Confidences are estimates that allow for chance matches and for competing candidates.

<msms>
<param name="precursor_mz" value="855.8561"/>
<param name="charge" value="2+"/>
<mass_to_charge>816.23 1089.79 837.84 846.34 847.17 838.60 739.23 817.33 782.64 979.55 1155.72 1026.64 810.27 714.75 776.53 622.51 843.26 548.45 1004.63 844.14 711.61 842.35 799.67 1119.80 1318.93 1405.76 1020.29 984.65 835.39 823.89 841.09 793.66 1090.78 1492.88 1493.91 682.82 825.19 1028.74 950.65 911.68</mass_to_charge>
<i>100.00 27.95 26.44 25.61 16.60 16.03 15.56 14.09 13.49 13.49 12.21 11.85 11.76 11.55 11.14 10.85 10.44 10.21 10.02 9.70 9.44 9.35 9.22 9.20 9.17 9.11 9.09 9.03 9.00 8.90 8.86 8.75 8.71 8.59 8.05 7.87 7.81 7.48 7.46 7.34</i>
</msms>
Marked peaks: 548.45 -> y4, 711.61 -> y5 +Y, 782.64 -> y6 +A, 911.68 -> y7 +E, 1026.64 -> y8 +D, 1155.72 -> y9 +E, 1492.88 -> y12 +SSY, 1405.76 -> y11 or b12, 1493.91 -> y12 M+1
Rank 1: AM(+15.99)SSYEDEAYEIMR
Probability correct: 90%
Mods: oxidation on M2; Elemental formula: C71H107N17O28S2; Calculated monoisotopic mass: 1709.6913 Da; Intensity explained: 16%; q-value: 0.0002; From protein: dolichyl-diphosphooligosaccharide--protein glycotransferase (STT3B, D8S7P7); Protein positions: 603-616; Organism: Selaginella moellendorffii

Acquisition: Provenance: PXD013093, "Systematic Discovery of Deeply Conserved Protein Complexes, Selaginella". Origin (species): Selaginella moellendorffii. Recorded for this sample: run type: fraction series; material: green tissue; extract: native protein extract, size exclusion chromatography; fraction: SEC fraction 06. Enzyme: trypsin. MS/MS acquired on Orbitrap Fusion Lumos. Fragment masses are of low resolution, good to about 0.5 m/z.